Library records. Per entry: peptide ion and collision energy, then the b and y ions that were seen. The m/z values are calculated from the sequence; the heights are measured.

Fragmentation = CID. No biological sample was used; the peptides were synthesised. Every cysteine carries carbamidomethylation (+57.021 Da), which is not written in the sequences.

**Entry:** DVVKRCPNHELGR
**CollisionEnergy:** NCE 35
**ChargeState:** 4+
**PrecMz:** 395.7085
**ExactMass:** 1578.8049
            mz    intensity %          label
        173.12              1           y3++
        175.12              3            y1+
        200.13              1          b5+++
        204.45              1          y5+++
        215.10              5            b2+
        221.64              1           b4++
        232.14             10            y2+
        237.64              1           y4++
        242.46              1          y6+++
        253.47              1          b6+++
        299.69              1           b5++
        306.17              2           y5++
        314.17              1            b3+
        323.84              1          b8+++
        328.16              1          y8+++
        345.22             16            y3+
        363.19              4           y6++
        369.52              9          b9+++
        379.70             21           b6++
        411.71              2           y7++
        412.54             14         b10+++
        422.89             14         y10+++
        428.23              1           b7++
        442.27              1            b4+
        450.23             42         b11+++
        455.91            100         y11+++
        469.24              2         b12+++
        474.27             13            y4+
        485.25              2           b8++
        488.93              3         y12+++
        491.73              1           y8++
        553.78             14           b9++
        569.78              1           y9++
        598.37              1            b5+
        611.33              1            y5+
        618.30              2          b10++
        633.83              1          y10++
        674.84              1          b11++
        683.36              1          y11++
        703.35              1          b12++
        725.37              1            y6+
        732.90              1          y12++
        758.40              1            b6+
        822.42              1            y7+
        855.45              1            b7+
        969.49              1            b8+

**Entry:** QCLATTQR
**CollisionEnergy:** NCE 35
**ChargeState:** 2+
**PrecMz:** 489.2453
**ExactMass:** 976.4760
            mz    intensity %          label
        175.12             25            y1+
        253.14              2           y4++
        288.66              3           y5++
        289.10             17            b2+
        303.18             28            y2+
        345.20              6           y6++
        402.18             32            b3+
        404.23             97            y3+
        425.22             17           y7++
        473.22             43            b4+
        505.27            100            y4+
        574.27             57            b5+
        576.31             99            y5+
        675.31              3            b6+
        689.39             37            y6+
        803.37             14            b7+
        849.42             10            y7+

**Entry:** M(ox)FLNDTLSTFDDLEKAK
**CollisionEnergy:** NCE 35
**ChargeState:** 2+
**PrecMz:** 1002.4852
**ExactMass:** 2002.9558
            mz    intensity %          label
        295.11              5            b2+
        346.24              9            y3+
        408.20             19            b3+
        475.29              6            y4+
        483.25              3           y8++
        522.24              7            b4+
        577.29              2          y10++
        588.37             30            y5+
        633.83              1          y11++
        637.27             26            b5+
        684.36              5          y12++
        703.40             53            y6+
        738.31             11            b6+
        798.89             12          y14++
        818.43             18            y7+
        851.40             16            b7+
        855.43             43          y15++
        893.91              5          b15++
        928.97              9          y16++
        929.43             19          b16++
        938.43             61            b8+
        965.49             43            y8+
       1039.48              5            b9+
       1066.54             32            y9+
       1153.57            100           y10+
       1186.54              4           b10+
       1266.66             36           y11+
       1301.57             19           b11+
       1367.71             59           y12+
       1416.60             12           b12+
       1482.73             26           y13+
       1529.68              3           b13+
       1596.78             33           y14+
       1658.73              9           b14+
       1709.86             10           y15+
       1786.82              3           b15+
       1857.86              3           b16+

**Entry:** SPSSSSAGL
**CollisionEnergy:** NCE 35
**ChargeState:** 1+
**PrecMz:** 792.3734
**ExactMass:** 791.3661
            mz    intensity %          label
        260.16              3            y3+
        272.12             10            b3+
        347.19              7            y4+
        359.16             27            b4+
        434.22             12            y5+
        446.19             31            b5+
        521.26             12            y6+
        533.22             34            b6+
        604.26            100            b7+
        608.29             21            y7+
        661.28             43            b8+
        705.34             43            y8+

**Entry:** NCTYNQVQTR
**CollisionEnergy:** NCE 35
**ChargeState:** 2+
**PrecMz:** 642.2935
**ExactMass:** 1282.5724
            mz    intensity %          label
        275.08             36            b2+
        276.17             21            y2+
        316.18              1           y5++
        373.20              1           y6++
        376.13              8            b3+
        404.23             51            y3+
        454.73              1           y7++
        503.29             41            y4+
        505.26              3           y8++
        539.19              7            b4+
        585.27             26           y9++
        631.35             18            y5+
        653.23              4            b5+
        745.40             64            y6+
        781.29             15            b6+
        880.36             19            b7+
        908.46             61            y7+
       1008.42             12            b8+
       1009.51            100            y8+
       1109.47              5            b9+
       1169.54              1            y9+

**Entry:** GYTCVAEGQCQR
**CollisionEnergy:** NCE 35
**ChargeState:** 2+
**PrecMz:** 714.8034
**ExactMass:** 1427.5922
            mz    intensity %          label
        221.09              1            b2+
        303.18              6            y2+
        322.14              5            b3+
        389.17              2           y6++
        463.21             40            y3+
        474.22              2           y8++
        482.17              4            b4+
        554.24             16           y9++
        581.24             22            b5+
        591.27             17            y4+
        604.76             41          y10++
        648.29             97            y5+
        652.28             18            b6+
        686.29              1          y11++
        777.33             63            y6+
        781.32             31            b7+
        838.34              6            b8+
        848.37            100            y7+
        947.44             19            y8+
        966.40             16            b9+
       1107.47              9            y9+
       1126.43              5           b10+
       1208.51              2           y10+
       1254.49              7           b11+
       1371.58              1           y11+

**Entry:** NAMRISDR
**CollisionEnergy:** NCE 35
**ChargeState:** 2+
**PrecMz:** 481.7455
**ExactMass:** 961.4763
            mz    intensity %          label
        175.12             42            y1+
        186.09              5            b2+
        237.12              1           b4++
        245.63              1           y4++
        290.15              2            y2+
        317.13              3            b3+
        323.69              2           y5++
        337.18              1           b6++
        377.18             10            y3+
        389.21              4           y6++
        394.69              1           b7++
        424.72             10           y7++
        473.23             94            b4+
        490.26             11            y4+
        586.31              5            b5+
        646.36              1            y5+
        673.35              2            b6+
        777.40              1            y6+
        788.37            100            b7+
        848.44              1            y7+

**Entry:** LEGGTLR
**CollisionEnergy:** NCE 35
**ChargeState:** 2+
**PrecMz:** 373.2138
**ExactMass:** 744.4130
            mz    intensity %          label
        175.12              1            y1+
        243.13             48            b2+
        252.15              1           y5++
        288.20              1            y2+
        300.16              1            b3+
        316.67              1           y6++
        357.18              1            b4+
        389.25              1            y3+
        446.27              2            y4+
        503.29            100            y5+
        571.31              1            b6+
        632.34              8            y6+